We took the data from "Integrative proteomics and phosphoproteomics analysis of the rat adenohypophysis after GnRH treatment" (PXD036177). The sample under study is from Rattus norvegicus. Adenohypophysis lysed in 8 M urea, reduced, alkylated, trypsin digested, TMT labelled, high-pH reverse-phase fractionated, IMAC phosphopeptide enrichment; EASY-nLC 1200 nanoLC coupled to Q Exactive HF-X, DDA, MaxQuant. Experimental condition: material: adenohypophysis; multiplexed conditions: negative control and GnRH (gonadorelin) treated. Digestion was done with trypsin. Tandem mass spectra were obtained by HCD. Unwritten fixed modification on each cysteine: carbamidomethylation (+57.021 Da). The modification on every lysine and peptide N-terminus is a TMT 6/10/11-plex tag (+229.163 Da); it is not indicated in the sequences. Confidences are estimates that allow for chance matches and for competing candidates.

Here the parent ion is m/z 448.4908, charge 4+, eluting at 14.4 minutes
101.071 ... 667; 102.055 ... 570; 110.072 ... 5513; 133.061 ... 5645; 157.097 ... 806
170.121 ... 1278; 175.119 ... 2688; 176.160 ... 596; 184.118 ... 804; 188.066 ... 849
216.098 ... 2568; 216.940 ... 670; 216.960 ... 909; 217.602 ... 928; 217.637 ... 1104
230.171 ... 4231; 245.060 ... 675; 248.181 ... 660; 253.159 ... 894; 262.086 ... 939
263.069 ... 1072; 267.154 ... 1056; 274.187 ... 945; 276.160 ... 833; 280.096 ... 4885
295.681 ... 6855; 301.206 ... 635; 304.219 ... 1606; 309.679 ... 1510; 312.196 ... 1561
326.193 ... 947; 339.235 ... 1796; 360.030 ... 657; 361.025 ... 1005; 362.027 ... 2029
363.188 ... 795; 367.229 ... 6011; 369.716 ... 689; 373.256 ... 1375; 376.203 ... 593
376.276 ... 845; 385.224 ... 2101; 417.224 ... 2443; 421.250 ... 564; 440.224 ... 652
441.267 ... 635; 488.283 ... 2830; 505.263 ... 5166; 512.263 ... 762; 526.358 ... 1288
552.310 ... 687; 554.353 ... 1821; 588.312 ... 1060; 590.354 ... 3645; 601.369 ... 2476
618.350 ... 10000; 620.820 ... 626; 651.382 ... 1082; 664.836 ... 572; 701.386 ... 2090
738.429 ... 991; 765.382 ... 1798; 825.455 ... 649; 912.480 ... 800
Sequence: HPSAEQSSHIDVVR (confidence 99%)
Modified residues: only the fixed ones; Elemental formula: C73[13C]4H124N23[15N]O25; Monoisotopic mass: 1789.9274 Da; Precursor error: +3.7 ppm; Intensity explained: 33%; Cleavages seen: 11 of 13; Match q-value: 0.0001
Peak annotations:
- 101.071: imm Q
- 102.055: imm E
- 110.072: imm H
- 175.119: y1
- 184.118: b1++
- 230.171: tag ion
- 267.154: b3-H2O++
- 274.187: y2
- 276.160: b3++
- 339.235: a1
- 367.229: b1
- 369.716: y6++
- 373.256: y3
- 376.203: b5++
- 440.224: b6++
- 488.283: y4
- 512.263: y9-NH3++
- 601.369: y5
- 620.820: y11++
- 738.429: y6
- 825.455: y7
- 912.480: y8